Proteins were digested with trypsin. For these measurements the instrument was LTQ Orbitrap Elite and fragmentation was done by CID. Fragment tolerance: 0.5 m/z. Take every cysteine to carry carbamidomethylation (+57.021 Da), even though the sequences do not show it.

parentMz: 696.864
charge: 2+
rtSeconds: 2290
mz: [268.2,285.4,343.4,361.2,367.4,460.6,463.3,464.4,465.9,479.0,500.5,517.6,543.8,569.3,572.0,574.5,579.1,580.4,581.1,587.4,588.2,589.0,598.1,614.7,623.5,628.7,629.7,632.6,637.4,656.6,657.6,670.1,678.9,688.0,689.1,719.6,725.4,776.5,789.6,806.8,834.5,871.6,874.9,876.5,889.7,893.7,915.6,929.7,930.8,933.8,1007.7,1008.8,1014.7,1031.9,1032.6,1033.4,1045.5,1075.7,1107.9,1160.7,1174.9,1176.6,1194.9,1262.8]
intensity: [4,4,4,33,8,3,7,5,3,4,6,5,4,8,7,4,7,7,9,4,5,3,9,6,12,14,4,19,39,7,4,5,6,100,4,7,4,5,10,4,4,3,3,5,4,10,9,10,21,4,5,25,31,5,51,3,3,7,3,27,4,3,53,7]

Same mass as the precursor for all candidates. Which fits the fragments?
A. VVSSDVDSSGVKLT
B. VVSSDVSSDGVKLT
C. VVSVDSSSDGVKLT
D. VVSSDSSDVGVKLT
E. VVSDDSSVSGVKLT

VVSVDSSSDGVKLT, option C.

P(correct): 99%
Interpreted peaks:
361.2	y3
460.6	y4
517.6	y5
632.6	y6
719.6	y7
893.7	y9
1008.8	y10
1107.9	y11
1194.9	y12
598.1	y12²⁺
587.4	b6
1032.6	b11
1160.7	b12
581.1	b12²⁺
637.4	b13²⁺
343.4	y3-H2O
789.6	y8-NH3
268.2	b3-H2O
367.4	b4-H2O
569.3	b6-H2O
656.6	b7-H2O
915.6	b10-H2O
1014.7	b11-H2O
628.7	b13-H2O²⁺
688.0	precursor-H2O²⁺
1033.4	b11 iso1